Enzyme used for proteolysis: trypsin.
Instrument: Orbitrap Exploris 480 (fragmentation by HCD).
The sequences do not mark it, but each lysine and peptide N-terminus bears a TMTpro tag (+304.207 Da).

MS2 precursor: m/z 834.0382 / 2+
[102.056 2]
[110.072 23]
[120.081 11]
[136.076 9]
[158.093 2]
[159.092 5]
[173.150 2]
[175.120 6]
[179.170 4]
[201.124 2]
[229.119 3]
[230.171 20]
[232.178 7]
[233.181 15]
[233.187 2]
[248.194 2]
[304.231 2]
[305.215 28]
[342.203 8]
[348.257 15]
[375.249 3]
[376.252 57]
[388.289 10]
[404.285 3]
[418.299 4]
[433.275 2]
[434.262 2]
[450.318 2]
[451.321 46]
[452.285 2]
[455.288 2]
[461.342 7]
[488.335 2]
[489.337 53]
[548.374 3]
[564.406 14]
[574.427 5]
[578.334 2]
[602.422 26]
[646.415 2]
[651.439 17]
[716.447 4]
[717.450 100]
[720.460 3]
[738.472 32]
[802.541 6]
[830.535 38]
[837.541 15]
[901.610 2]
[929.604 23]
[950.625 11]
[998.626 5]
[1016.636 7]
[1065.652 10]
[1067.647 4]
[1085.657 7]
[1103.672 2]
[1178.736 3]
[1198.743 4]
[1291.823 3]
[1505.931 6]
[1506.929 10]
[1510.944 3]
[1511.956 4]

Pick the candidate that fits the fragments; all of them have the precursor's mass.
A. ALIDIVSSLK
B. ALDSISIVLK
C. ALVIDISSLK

The peptide is ALIDIVSSLK (A). Totals of matched b and y ions: 18 for A, 8 for B and 12 for C.

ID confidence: very high
Assignments:
y1: 451.321
y2: 564.406
y3: 651.439
y4: 738.472
y5: 837.541
y6: 950.625
y7: 1065.652
y8: 1178.736
y9: 1291.823
y9²⁺: 646.415
b1: 376.252
b2: 489.337
b3: 602.422
b4: 717.450
b5: 830.535
b6: 929.604
b7: 1016.636
b8: 1103.672
y4-H2O: 720.460
b7-H2O: 998.626
b8-H2O: 1085.657
b9-H2O: 1198.743
a1: 348.257
a2: 461.342
a3: 574.427
a5: 802.541
a6: 901.610
internal SL: 201.124
internal ID: 229.119
internal LID: 342.203
internal LIDI: 455.288
intact tag: 305.215